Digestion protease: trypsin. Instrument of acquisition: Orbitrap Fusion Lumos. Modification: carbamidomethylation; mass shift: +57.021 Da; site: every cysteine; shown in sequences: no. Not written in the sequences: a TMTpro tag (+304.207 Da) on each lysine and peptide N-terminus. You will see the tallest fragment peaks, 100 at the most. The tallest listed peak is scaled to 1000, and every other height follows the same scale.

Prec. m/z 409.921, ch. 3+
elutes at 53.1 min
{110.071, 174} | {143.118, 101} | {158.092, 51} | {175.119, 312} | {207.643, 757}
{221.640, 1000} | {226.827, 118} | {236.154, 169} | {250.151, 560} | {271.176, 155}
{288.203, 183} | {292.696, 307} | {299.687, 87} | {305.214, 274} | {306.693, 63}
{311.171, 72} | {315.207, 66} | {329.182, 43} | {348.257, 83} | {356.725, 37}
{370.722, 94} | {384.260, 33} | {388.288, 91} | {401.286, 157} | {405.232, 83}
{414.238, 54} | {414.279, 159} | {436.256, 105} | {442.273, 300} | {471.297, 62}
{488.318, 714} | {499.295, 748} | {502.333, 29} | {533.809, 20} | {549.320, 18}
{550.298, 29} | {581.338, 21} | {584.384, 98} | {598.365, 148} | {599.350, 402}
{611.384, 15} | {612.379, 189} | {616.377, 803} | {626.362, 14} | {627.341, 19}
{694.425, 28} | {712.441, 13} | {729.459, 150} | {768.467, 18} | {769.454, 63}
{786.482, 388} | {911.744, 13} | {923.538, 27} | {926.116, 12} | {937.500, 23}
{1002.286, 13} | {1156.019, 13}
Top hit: HGLQSILR [0.99]
PTMs: only the fixed ones
Elemental formula: C48[13C]7H95N15[15N]2O14
Theoretical neutral mass: 1226.7420 Da
Cleavages seen: 7 of 7
Measured neutral mass: 1226.741 Da
Residues the ladder does not order: none
Peak labels:
175.119 y1
288.203 y2
401.286 y3
488.318 y4
616.377 y5
729.459 y6
786.482 y7
442.273 b1
221.640 b1(2+)
499.295 b2
250.151 b2(2+)
612.379 b3
306.693 b3(2+)
370.722 b4(2+)
414.238 b5(2+)
158.092 y1-NH3
271.176 y2-NH3
384.260 y3-NH3
598.365 y5-H2O
599.350 y5-NH3
299.687 y5-H2O(2+)
768.467 y7-H2O
769.454 y7-NH3
405.232 b5-H2O(2+)
414.279 a1
471.297 a2
584.384 a3
311.171 int. LQS-H2O
329.182 int. LQS
110.071 imm(H)
305.214 intact tag